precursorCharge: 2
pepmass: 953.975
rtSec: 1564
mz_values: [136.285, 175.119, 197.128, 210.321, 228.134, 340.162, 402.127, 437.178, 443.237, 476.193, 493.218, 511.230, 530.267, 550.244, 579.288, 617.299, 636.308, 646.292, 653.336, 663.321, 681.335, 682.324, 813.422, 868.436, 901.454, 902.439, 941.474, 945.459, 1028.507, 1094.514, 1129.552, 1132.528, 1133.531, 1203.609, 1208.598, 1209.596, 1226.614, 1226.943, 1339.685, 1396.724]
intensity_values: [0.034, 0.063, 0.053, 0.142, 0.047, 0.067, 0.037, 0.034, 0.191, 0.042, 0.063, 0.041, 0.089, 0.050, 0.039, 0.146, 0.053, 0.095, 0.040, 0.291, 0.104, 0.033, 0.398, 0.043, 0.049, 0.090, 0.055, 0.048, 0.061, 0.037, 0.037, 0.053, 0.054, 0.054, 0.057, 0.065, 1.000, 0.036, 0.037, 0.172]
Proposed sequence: GGGPGGQGLPTSQPVSSPGNR
ID confidence: confident
Lower-ranked matches: -
Modified residues: none
Monoisotopic mass: 1905.9293 Da
Matched intensity: 78%
Bonds covered: 12 of 20
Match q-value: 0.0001
Protein: ADA2-A transcriptional co-activator SAGA component (TGGT1_217050, S7VUP8)
Location: 8-28
Neutral mass: 1905.935 Da
Residues whose order the peaks leave open: P4-Q7, P14-V15, P18-N20
Peak assignments:
| m/z | ion |
|---|---|
| 175.119 | y1 |
| 197.128 | int PV |
| 340.162 | int PGGQ |
| 443.237 | y4 |
| 493.218 | b7-H2O |
| 511.230 | b7 |
| 530.267 | y5 |
| 550.244 | b8-H2O |
| 617.299 | y6 |
| 653.336 | a9 |
| 663.321 | b9-H2O |
| 681.335 | b9 |
| 813.422 | y8 |
| 868.436 | y18^2 |
| 941.474 | y9 |
| 945.459 | precursor-NH3^2 |
| 1028.507 | y10 |
| 1094.514 | b13 |
| 1129.552 | y11 |
| 1208.598 | y12-H2O |
| 1209.596 | y12-NH3 |
| 1226.614 | y12 |
| 1339.685 | y13 |
| 1396.724 | y14 |

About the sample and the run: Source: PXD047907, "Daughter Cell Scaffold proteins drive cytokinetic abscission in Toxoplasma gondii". Taxonomy: Toxoplasma gondii GT1. Sample details: material: tachyzoites. The digest was prepared with trypsin. Source instrument: Q Exactive.